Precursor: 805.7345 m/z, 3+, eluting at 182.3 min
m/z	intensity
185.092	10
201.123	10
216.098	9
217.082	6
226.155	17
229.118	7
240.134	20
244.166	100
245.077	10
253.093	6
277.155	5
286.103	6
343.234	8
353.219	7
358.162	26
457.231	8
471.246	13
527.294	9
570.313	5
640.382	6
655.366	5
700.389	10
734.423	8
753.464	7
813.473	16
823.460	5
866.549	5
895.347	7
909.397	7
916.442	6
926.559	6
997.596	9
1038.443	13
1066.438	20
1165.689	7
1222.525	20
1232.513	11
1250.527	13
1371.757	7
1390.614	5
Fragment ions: y(2) at 244.166, y(3) at 343.234, y(6) at 700.389, y(7) at 813.473, y(8) at 926.559, y(9) at 997.596, y(11) at 1165.689, b(9) at 1066.438, b(11) at 1250.527, y(2)-H2O at 226.155, b(11)-H2O at 1232.513, a(9) at 1038.443, a(11) at 1222.525, internal-PS at 185.092, internal-ID-CO at 201.123, internal-DE-CO at 217.082, internal-ID at 229.118, internal-PAA at 240.134, internal-DE at 245.077, internal-YL at 277.155, internal-PAAI at 353.219, internal-IDE at 358.162, internal-DELV at 457.231, internal-IIDE at 471.246
Proposed sequence: TASSEYLYEPSPAAIIDELVPK with a sodium ion in place of a proton (+21.982 Da); the site is not settled
Estimated confidence: possible, 40%
Runners-up: nothing close
Precursor neutral mass: 2414.182 Da

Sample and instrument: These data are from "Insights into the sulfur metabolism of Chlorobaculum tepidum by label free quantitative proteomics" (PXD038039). Sample species: Chlorobaculum tepidum TLS. Sample details: material: whole cell lysate; time: 40 hours post incubation. enzyme=trypsin. Acquired with HCD fragmentation.